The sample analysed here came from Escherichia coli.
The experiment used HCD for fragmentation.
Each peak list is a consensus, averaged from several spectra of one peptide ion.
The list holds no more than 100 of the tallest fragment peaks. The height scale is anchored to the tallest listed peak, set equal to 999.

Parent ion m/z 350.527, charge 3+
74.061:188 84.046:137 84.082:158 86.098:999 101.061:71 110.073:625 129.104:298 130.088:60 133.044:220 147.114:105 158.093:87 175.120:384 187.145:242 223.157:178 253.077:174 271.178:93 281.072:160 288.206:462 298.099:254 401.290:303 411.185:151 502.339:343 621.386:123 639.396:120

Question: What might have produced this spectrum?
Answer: C(+57.02)HLHTILR
Conf.: 99%

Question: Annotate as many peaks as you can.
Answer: y1 at 175.120; y2 at 288.206; y3 at 401.290; y4 at 502.339; y5 at 639.396; b2 at 298.099; b3 at 411.185; y1-NH3 at 158.093; y2-NH3 at 271.178; y5-H2O at 621.386; a1 at 133.044; Imm-T at 74.061; Imm-L/I at 86.098; Imm-H at 110.073

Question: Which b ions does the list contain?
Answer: b2 and b3.